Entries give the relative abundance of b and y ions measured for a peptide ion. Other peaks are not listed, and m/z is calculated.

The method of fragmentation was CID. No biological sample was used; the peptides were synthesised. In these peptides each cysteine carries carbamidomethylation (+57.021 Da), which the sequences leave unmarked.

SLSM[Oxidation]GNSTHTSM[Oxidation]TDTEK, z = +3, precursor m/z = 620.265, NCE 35
201.123 17 b2
288.155 4 b3
297.142 1 y5 2+
377.203 7 y3
414.176 1 y7 2+
435.191 4 b4
464.700 3 y8 2+
466.201 1 b9 2+
492.212 4 b5
492.230 4 y4
516.724 2 b10 2+
560.240 1 b11 2+
583.753 12 y10 2+
593.278 40 y5
606.255 3 b6
627.269 3 y11 2+
633.758 1 b12 2+
684.282 14 b13 2+
684.291 14 y12 2+
693.287 1 b7
712.802 100 y13 2+
740.313 4 y6
741.795 5 b14 2+
786.319 68 y14 2+
792.319 1 b15 2+
794.335 1 b8
827.345 3 y7
886.377 1 y16 2+
928.393 7 y8
931.394 1 b9
1065.452 1 y9

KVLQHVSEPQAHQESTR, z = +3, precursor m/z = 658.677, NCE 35
228.171 1 b2
235.160 1 b4 2+
276.167 1 y2
303.690 1 b5 2+
310.654 1 y5 2+
341.255 2 b3
353.224 1 b6 2+
363.199 7 y3
379.183 13 y6 2+
396.740 2 b7 2+
414.702 5 y7 2+
461.261 3 b8 2+
469.313 2 b4
478.731 5 y8 2+
492.241 11 y4
509.788 11 b9 2+
527.257 100 y9 2+
573.817 9 b10 2+
591.779 2 y10 2+
606.372 10 b5
609.336 10 b11 2+
620.300 22 y5
635.295 27 y11 2+
677.865 6 b12 2+
684.829 21 y12 2+
705.441 11 b6
741.894 6 b13 2+
753.358 44 y13 2+
757.359 21 y6
792.473 4 b7
806.416 8 b14 2+
817.388 7 y14 2+
828.396 17 y7
849.932 2 b15 2+
873.930 32 y15 2+
900.455 1 b16 2+
921.515 32 b8
923.464 17 y16 2+
956.454 2 y8
1018.568 1 b9
1053.507 12 y9
1146.627 2 b10
1182.550 1 y10
1217.664 5 b11
1269.582 5 y11
1354.723 1 b12
1368.650 1 y12
1505.709 1 y13

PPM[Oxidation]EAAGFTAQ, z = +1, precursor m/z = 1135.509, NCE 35
342.148 5 b3
466.230 2 y4
471.191 42 b4
523.251 3 y5
542.228 45 b5
594.288 4 y6
613.265 55 b6
665.325 9 y7
670.286 17 b7
794.368 5 y8
817.355 89 b8
918.403 52 b9
941.403 19 y9
989.440 100 b10
1038.456 33 y10

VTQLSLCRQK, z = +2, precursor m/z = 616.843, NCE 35
201.123 4 b2
275.171 3 y2
329.182 11 b3
352.697 1 y5 2+
396.213 3 y6 2+
431.272 14 y3
442.266 11 b4
452.755 8 y7 2+
479.761 1 b8 2+
516.785 47 y8 2+
529.298 5 b5
543.790 3 b9 2+
567.308 44 y9 2+
591.303 36 y4
642.382 2 b6
704.387 36 y5
791.419 100 y6
802.413 2 b7
904.503 45 y7
958.514 12 b8
1032.562 17 y8
1086.572 13 b9
1133.609 1 y9

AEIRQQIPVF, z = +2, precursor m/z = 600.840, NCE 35
201.087 1 b2
265.155 2 y2
314.171 1 b3
362.207 64 y3
363.698 1 b6 2+
420.240 2 b7 2+
444.259 1 y7 2+
468.767 9 b8 2+
470.272 2 b4
475.292 5 y4
500.801 2 y8 2+
518.301 37 b9 2+
565.322 1 y9 2+
726.389 5 b6
731.409 1 y6
839.473 100 b7
887.510 2 y7
936.526 1 b8
1000.594 1 y8
1035.595 2 b9

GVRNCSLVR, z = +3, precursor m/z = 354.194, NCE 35
137.597 1 y2 2+
157.097 8 b2
157.103 8 b3 2+
175.119 17 y1
194.139 4 y3 2+
214.124 4 b4 2+
237.655 6 y4 2+
274.187 78 y2
294.140 33 b5 2+
313.198 8 b3
337.656 63 b6 2+
374.692 3 y6 2+
387.271 100 y3
394.198 25 b7 2+
427.241 8 b4
443.732 17 b8 2+
452.743 85 y7 2+
474.303 32 y4
502.277 6 y8 2+
587.272 3 b5
634.334 1 y5
674.304 4 b6
748.377 1 y6
787.388 1 b7

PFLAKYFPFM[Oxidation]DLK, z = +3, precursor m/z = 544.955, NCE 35
245.128 12 b2
260.197 32 y2
358.213 6 b3
360.708 1 b6 2+
375.224 1 y3
383.694 13 y6 2+
429.250 4 b4
434.242 13 b7 2+
457.228 4 y7 2+
482.768 2 b8 2+
522.259 2 y4
538.760 2 y8 2+
556.302 1 b9 2+
557.345 4 b5
602.807 3 y9 2+
629.820 1 b10 2+
638.326 17 y10 2+
669.328 4 y5
687.334 100 b11 2+
694.868 79 y11 2+
720.408 4 b6
743.876 2 b12 2+
766.380 31 y6
768.402 39 y12 2+
867.476 14 b7
913.449 4 y7
964.529 1 b8
1076.512 3 y8
1111.598 1 b9
1204.607 1 y9
1258.633 1 b10
1275.644 1 y10

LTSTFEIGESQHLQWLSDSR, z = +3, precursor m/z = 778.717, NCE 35
262.151 14 y2
289.151 2 y5 2+
302.171 1 b3
377.178 2 y3
382.190 2 y6 2+
403.219 4 b4
446.220 3 y7 2+
464.210 11 y4
550.287 8 b5
571.291 12 y9 2+
577.294 11 y5
635.320 15 y10 2+
678.836 26 y11 2+
679.330 34 b6
722.359 12 b13 2+
743.358 38 y12 2+
763.373 32 y6
771.868 60 y13 2+
786.389 2 b14 2+
792.414 8 b7
828.410 63 y14 2+
849.435 6 b8
879.428 15 b15 2+
891.432 8 y7
892.932 80 y15 2+
935.970 11 b16 2+
966.466 58 y16 2+
978.478 4 b9
979.486 7 b17 2+
1004.516 10 y8
1016.990 36 y17 2+
1037.000 24 b18 2+
1060.506 100 y18 2+
1065.510 3 b10
1080.516 7 b19 2+
1111.030 7 y19 2+
1141.575 2 y9
1193.568 3 b11
1269.633 1 y10
1330.627 2 b12
1356.666 2 y11
1443.711 1 b13
1571.770 2 b14
1655.814 1 y14